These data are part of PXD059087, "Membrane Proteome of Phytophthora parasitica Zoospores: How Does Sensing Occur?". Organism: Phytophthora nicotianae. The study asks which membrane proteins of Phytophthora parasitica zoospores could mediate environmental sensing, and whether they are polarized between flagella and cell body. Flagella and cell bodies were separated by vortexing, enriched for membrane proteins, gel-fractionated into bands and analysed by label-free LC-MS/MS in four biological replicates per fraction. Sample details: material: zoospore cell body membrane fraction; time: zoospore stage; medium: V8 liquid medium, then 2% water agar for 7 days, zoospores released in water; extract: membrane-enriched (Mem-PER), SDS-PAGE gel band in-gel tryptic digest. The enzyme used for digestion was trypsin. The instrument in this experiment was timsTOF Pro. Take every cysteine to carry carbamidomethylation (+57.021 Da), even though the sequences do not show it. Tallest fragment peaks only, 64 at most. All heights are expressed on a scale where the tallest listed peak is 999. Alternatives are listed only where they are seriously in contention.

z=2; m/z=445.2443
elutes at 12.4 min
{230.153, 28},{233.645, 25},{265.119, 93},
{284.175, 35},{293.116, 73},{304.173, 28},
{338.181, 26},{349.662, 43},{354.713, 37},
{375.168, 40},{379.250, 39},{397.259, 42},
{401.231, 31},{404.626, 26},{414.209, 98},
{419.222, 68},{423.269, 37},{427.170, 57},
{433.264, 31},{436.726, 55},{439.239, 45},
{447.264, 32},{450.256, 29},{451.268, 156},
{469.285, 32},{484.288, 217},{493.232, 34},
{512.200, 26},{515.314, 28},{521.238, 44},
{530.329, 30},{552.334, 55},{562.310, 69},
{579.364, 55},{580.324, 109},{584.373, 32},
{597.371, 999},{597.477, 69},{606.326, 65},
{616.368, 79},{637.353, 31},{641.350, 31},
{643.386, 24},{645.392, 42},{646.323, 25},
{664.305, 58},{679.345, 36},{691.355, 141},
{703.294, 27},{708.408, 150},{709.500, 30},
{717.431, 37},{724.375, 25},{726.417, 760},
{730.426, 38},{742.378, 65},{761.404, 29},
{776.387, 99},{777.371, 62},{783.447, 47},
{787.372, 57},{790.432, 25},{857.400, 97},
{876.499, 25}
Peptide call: YQ(+0.98)LSLHK (highly likely)
Explained intensity: 56% | Precursor neutral mass: 888.474 Da | Stretches of unproven order: H6-K7
Assignments: y2 284.175, y3 397.259, y4 484.288, y5 597.371, y6 726.417, b2 293.116, b4 493.232, b5 606.326, y3-H2O 379.250, y4-H2O++ 233.645, y5-H2O 579.364, y6-H2O 708.408, y6-H2O++ 354.713, a2 265.119, precursor-NH3++ 436.726, int(LSLH) 451.268